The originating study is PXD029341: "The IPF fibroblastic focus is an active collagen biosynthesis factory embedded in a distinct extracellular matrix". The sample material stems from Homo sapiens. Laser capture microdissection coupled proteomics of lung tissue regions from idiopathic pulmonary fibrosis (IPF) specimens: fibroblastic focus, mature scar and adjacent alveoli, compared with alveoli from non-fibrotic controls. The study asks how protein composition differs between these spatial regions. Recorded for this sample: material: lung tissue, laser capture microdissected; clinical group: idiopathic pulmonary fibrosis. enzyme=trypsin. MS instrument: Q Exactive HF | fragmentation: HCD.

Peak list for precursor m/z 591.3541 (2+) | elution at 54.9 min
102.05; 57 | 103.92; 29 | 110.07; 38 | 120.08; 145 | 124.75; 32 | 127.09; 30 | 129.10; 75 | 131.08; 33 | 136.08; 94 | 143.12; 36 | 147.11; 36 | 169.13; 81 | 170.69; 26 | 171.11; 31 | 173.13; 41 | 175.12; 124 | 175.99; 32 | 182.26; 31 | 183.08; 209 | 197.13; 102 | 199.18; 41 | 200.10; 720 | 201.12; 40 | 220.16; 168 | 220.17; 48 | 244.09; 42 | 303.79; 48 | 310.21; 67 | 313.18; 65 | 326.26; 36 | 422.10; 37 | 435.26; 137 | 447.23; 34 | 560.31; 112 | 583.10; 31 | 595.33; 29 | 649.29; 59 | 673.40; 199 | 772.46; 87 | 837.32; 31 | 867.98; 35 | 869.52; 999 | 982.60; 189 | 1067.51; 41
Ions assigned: 175.12 y1 +R, 447.23 y4 +QSG, 560.31 y5 +L, 673.40 y6 +L, 772.46 y7 +V, 869.52 y8 +P, 435.26 y8(2+), 982.60 y9 +L, 200.10 b2 +AQ, 313.18 b3 +L, 183.08 b2-NH3, 169.13 int PV-CO, 197.13 int PV, 310.21 int LPV
Ranking:
1) AQLPVLLQSGR (confidence 0.99)
Modified residues: none; Explained intensity: 68%; Cleavages seen: 7 of 10; Source protein: Collagen alpha-1(XXI) chain (COL21A1, Q96P44); Protein positions: 803-813; Species: Homo sapiens; Precursor neutral mass: 1180.694 Da